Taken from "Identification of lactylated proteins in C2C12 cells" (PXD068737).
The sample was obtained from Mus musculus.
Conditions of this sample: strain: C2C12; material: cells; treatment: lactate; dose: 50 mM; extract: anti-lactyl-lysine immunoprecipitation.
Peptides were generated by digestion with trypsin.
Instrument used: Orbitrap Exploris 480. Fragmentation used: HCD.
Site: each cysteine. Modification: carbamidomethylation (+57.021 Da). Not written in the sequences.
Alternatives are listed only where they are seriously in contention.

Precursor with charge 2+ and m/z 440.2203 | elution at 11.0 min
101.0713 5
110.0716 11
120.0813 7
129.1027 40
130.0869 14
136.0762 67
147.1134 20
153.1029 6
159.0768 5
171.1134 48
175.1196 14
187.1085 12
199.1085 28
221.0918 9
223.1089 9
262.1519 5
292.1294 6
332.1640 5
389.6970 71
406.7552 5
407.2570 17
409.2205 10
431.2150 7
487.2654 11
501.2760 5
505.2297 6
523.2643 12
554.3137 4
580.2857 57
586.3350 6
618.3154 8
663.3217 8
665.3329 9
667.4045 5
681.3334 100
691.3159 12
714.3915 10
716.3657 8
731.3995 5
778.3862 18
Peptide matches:
1. TPTGNFSR [99%]
Modified residues: none
Chemical formula: C37H58N12O13
Monoisotopic mass: 878.4246 Da
Error: +1.6 ppm
Backbone bonds with an ion: 7 of 7
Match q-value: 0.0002
Protein match: Leiomodin-2 (Lmod2, Q3UHZ5)
Protein's organism: Mus musculus
Observed mass: 878.426 Da
Order not fixed by the main ion series: none
Assignments:
m/z 120.0813: imm(F)
m/z 159.0768: internal TG
m/z 171.1134: a2
m/z 175.1196: y1
m/z 199.1085: b2
m/z 262.1519: y2
m/z 332.1640: y6-18(2+)
m/z 389.6970: y7(2+)
m/z 409.2205: y3
m/z 431.2150: precursor-18(2+)
m/z 523.2643: y4
m/z 580.2857: y5
m/z 663.3217: y6-18
m/z 681.3334: y6
m/z 778.3862: y7